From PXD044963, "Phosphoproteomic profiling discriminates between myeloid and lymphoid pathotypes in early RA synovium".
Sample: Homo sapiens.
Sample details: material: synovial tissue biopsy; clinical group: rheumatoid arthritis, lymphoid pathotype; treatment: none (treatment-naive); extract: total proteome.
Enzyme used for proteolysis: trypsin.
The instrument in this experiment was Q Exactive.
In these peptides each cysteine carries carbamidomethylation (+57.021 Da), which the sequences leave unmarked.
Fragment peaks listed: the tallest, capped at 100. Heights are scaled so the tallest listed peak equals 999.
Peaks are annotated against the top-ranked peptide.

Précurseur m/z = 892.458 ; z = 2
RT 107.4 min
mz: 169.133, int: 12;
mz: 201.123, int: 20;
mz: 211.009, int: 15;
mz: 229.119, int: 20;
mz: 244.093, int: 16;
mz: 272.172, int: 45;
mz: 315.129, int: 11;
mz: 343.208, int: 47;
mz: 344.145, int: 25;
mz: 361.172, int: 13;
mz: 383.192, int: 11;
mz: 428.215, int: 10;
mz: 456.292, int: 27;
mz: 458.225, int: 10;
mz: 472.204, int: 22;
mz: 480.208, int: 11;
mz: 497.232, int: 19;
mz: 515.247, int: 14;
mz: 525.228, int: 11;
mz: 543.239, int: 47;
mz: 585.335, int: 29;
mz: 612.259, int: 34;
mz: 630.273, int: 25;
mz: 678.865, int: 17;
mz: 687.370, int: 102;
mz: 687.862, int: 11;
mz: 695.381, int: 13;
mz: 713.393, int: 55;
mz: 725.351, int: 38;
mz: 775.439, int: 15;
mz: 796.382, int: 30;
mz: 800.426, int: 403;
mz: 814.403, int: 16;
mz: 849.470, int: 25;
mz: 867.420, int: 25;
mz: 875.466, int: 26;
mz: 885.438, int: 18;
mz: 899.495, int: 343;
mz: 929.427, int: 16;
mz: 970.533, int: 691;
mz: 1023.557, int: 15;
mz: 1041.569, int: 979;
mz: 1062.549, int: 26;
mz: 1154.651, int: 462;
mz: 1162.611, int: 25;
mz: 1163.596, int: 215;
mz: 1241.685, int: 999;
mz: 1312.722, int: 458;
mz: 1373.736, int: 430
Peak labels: y2 +PR (272.172) | y3 +A (343.208) | y4 +L (456.292) | y5 +Q(deam) (585.335) | y6 +Q (713.393) | y7 +S (800.426) | y8 +V (899.495) | y9 +A (970.533) | y10 +A (1041.569) | y11 +L (1154.651) | y12 +S (1241.685) | y13 +A (1312.722) | b2 +DL (229.119) | b3 +D (344.145) | b4 +Q (472.204) | b5 +A (543.239) | b6 +S (630.273) | b9 +LAA (885.438) | y10-H2O (1023.557) | b5-H2O (525.228) | b6-H2O (612.259) | b7-H2O (725.351) | b8-H2O (796.382) | b9-H2O (867.420) | a2 (201.123) | a5 (515.247) | int(DQ) (244.093) | int(DQA) (315.129) | int(LDQA) (428.215) | int(SQQ(deam)L) (458.225)
Top candidate: DLDQASLAAVSQQ(deam)LAPR (confidence 85%); alternatively something unlisted (confidence 15%)
Formula: C75H126N22O28
Theoretical neutral mass: 1782.9112 Da
Bonds covered: 14 of 16
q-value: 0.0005
Source protein: Talin-1 (TLN1, Q9Y490)
Position in protein: 1674-1690
Organism: Homo sapiens
Precursor neutral mass: 1782.901 Da
Residues whose order the peaks leave open: D1-L2, P16-R17